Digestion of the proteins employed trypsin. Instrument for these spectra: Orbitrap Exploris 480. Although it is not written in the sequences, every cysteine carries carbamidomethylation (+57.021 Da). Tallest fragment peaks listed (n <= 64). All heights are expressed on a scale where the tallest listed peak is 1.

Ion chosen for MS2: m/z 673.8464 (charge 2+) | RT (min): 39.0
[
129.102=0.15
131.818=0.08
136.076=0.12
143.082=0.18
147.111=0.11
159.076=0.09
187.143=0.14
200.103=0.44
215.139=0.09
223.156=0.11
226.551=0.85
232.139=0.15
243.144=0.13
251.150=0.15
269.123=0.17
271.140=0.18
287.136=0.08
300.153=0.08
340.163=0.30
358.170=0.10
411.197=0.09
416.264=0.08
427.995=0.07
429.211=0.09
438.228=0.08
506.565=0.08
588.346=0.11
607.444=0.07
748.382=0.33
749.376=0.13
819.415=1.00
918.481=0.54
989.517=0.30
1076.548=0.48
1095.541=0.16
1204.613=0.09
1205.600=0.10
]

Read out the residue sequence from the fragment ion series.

The uncharged mass of the precursor at m/z 673.8464 (2+) is 1345.678 Da.

Here is the y series, read from the C-terminus and starting from water plus a proton (19.018):
y2 232.139: +213.121 = a gap that may be G + R, or N + V (this step gives no order)
y4 416.264: +184.125 = a gap that may be A + L/I (this step gives no order)
y6 588.346: +172.082 = a gap that may be A + T (this step gives no order)
y7 748.382: +160.036 = C(+57.02)
y8 819.415: +71.033 = A
y9 918.481: +99.066 = V
y10 989.517: +71.036 = A
y11 1076.548: +87.031 = S
y ion 1204.613: +128.065 = a gap that may be Q, or A + G (this step gives no order)
Subtract the last y ion from the whole peptide (MH+): 142.07 = a gap consistent with A + A

b ladder, read from the N-terminal end, beginning with a proton (1.007):
b2 143.082: +142.075 = a gap consistent with A + A
b3 200.103: +57.021 = G
b4 271.140: +71.037 = A
b5 358.170: +87.030 = S
b6 429.211: +71.041 = A

Combined: (142.075 Da)GASAVAC(172.082 Da)(184.125 Da)(213.121 Da). These steps give only the mass of each gap.

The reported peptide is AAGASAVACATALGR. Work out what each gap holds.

142.075: AA, 142.074 by calculation
172.082: AT, 172.085 by calculation
184.125: AL, 184.121 by calculation
213.121: GR, 213.123 by calculation
Its calculated mass is 1345.677 Da, and the precursor gives 1345.678.

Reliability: 0.99
Interpreted peaks:
143.082 b2
159.076 AS internal
200.103 b3
232.139 y2
243.144 a4
271.140 b4
287.136 AGAS internal
340.163 b5-H2O
358.170 b5
411.197 b6-H2O
416.264 y4
429.211 b6
588.346 y6
748.382 y7
819.415 y8
918.481 y9
989.517 y10
1076.548 y11
1204.613 y13